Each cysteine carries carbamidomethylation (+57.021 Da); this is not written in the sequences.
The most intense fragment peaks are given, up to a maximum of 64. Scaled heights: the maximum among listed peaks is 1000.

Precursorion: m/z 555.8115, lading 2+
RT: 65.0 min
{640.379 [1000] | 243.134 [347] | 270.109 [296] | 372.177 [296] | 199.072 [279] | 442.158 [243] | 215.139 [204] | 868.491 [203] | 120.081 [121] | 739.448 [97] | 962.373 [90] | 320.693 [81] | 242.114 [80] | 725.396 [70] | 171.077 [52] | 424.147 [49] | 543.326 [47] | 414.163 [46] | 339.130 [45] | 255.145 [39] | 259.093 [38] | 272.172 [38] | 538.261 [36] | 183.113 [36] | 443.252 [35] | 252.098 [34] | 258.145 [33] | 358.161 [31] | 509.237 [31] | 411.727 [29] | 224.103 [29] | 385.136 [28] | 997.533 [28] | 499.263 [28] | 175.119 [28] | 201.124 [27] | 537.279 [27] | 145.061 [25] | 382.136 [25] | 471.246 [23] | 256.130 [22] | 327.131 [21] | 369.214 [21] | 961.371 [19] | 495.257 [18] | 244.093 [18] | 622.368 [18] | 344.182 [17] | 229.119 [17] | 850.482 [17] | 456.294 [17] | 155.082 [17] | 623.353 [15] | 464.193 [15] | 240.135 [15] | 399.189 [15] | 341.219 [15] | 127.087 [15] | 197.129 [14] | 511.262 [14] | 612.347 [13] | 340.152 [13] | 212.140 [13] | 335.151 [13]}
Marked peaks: 175.12 [y1], 197.13 [int VP], 201.12 [int EV-CO], 215.14 [a2], 229.12 [int EV], 243.13 [b2], 255.15 [y2-NH3], 256.13 [int PSA], 259.09 [int EE], 272.17 [y2], 320.69 [y6++], 340.15 [int EEV-H2O], 344.18 [a3], 358.16 [int EEV], 369.21 [int PSAL], 372.18 [b3], 443.25 [a4], 456.29 [y4], 471.25 [b4], 543.33 [y5], 622.37 [y6-H2O], 623.35 [y6-NH3], 640.38 [y6], 739.45 [y7], 850.48 [y8-H2O], 868.49 [y8], 997.53 [y9]
ID: LEEVPSALPR (99%)
Formula: C49H83N13O16
Theoretical neutral mass: 1109.6081 Da
Precursor error: +0.3 ppm
Share of listed intensity explained: 58%
Bonds covered: 8 of 9
Protein: Prolargin (PRELP, P51888)
Observed mass: 1109.608 Da
Residues the ladder does not order: A7-L8

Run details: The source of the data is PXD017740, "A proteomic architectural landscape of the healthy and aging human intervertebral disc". Sampled organism(s): Homo sapiens. enzyme=trypsin. How were the spectra acquired? On Orbitrap Fusion Lumos, using HCD.